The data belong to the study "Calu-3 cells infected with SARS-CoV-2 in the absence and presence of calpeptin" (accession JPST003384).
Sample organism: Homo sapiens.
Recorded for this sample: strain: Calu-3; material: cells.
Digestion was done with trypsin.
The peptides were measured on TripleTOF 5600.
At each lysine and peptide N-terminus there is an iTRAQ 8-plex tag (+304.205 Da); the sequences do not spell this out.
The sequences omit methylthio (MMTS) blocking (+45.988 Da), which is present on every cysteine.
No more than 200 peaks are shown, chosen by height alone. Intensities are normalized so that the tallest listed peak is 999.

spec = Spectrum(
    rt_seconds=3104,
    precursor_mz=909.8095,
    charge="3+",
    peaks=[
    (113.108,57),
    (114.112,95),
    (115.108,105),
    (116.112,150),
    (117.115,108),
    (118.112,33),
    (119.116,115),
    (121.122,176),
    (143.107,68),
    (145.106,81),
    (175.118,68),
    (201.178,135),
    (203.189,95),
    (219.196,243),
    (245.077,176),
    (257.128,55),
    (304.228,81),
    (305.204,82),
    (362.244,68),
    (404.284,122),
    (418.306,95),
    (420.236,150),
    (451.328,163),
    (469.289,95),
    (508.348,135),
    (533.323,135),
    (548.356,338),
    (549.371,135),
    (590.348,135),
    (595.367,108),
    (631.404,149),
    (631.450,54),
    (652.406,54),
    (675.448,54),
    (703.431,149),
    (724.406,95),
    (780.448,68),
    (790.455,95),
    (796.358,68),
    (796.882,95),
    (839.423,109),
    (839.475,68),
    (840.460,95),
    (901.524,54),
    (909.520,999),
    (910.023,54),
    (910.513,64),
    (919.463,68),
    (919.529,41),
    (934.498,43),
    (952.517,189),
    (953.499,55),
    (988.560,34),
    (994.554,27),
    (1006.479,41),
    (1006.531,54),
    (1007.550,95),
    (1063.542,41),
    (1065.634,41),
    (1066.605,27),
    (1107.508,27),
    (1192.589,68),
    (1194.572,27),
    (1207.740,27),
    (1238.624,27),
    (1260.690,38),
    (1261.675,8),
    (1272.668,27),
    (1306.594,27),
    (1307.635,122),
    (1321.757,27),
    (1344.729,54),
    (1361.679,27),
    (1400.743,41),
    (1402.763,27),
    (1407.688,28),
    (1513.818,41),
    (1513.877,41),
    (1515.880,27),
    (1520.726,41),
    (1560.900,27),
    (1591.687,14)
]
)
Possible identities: {"DLGLSESGEDVNAAILDESGK": "99%"}
Modifications: only the fixed ones; Monoisotopic mass: 2726.4072 Da; Matched intensity: 34%; Bonds covered: 15 of 20; Source protein: Protein disulfide-isomerase A4 (PDIA4, P13667); Residues: 464-484; Taxon: Homo sapiens; Neutral mass: 2726.407 Da; Order taken from the database: E6-S7, V11-N12, A13-I15, G20-K21
Peak identities:
reporter ion	113.108
reporter ion	114.112
reporter ion	115.108
reporter ion	116.112
reporter ion	117.115
reporter ion	118.112
reporter ion	119.116
reporter ion	121.122
b(1)	420.236
y(2)	508.348
b(2)	533.323
b(3)	590.348
y(3)	595.367
b(4)	703.431
y(4)	724.406
b(5)	790.455
y(5)	839.423
y(6)-H2O	934.498
y(6)	952.517
b(7)	1006.531
b(8)	1063.542
b(9)	1192.589
b(10)	1307.635
y(11)-H2O	1402.763
b(12)	1520.726